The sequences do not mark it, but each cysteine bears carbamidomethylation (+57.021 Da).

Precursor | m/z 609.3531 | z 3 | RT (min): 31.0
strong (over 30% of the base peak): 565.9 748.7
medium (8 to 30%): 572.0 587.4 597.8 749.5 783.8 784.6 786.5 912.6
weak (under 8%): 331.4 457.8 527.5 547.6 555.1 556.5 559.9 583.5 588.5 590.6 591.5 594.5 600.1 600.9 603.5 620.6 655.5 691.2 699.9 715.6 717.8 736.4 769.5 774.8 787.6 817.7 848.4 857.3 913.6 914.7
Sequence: RSTLEPVEKALRDAKL (prob. 0.99)
Mods: none
Elemental formula: C79H140N24O25
Precursor mass error: -2.6 ppm
Matched intensity: 64%
Backbone bonds with an ion: 8 of 15
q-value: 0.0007
Precursor neutral mass: 1825.037 Da
What each peak is: 331.4: y3 | 457.8: y8 2+ | 556.5: b10 2+ | 565.9: b15 3+ | 572.0: y10 2+ | 587.4: b5 | 588.5: b5 isotope | 620.6: y11 2+ | 691.2: b12 2+ | 715.6: y6 | 748.7: b13 2+ | 786.5: y7 | 787.6: y7 isotope | 912.6: b8 | 913.6: b8 isotope

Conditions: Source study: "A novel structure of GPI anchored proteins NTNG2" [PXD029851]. organism=Homo sapiens. HA-NTNG2 expressed in Expi293F cells, released by PI-PLC, affinity-purified, SDS-PAGE, in-gel chymotrypsin digestion; nano reversed-phase C18 LC-MS/MS on LTQ Orbitrap Velos. Conditions of this sample: strain: Expi293F; material: purified protein from PI-PLC-released cell supernatant; genotype: transient expression of HA-NTNG2; extract: HA affinity purification, in-gel chymotrypsin digest. The peptides come from proteins digested with chymotrypsin. Which instrument? LTQ Orbitrap Velos. Fragments were measured at unit resolution, so match them within 0.5 m/z.